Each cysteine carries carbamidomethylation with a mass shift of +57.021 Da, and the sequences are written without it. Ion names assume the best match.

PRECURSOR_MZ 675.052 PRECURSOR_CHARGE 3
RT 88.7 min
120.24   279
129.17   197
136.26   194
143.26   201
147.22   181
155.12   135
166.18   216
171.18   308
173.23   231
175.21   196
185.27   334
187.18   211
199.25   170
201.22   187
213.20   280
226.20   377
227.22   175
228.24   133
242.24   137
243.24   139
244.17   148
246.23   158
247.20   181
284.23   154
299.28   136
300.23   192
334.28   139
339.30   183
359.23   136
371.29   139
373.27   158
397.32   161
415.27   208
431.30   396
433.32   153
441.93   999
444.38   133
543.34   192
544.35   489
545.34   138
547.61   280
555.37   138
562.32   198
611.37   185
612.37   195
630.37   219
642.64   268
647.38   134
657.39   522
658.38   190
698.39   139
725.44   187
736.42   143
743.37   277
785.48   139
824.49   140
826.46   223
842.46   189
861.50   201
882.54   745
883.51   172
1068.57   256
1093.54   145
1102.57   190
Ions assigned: y(1) +K 147.22 | y(2) +V 246.23 | y(4) +GQ 431.30 | y(5) +L 544.35 | y(6) +I 657.39 | y(7) +Q 785.48 | y(8) +P 882.54 | y(8)(2+) 441.93 | y(10) +GE 1068.57 | b(2) +VA 171.18 | b(6) 543.34 | b(7) +S 630.37 | b(8) +L 743.37 | b(9) +V 842.46 | b(9)-H2O 824.49 | b(12)-H2O(2+) 562.32 | y(5) 13C 545.34 | y(6) 13C 658.38
Sequence: VASGLDSLVLGEPQILGQVK
P(correct): 99%
Other possibilities: none
Bonds covered: 13 of 19
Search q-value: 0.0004
Neutral mass: 2022.134 Da

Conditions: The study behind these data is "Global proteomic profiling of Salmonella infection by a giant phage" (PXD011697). Sample: Salmonella phage SPN3US. Proteins were digested with trypsin. Spectrometer: Orbitrap Fusion Lumos. The fragment scans are low resolution (about ±0.5 m/z).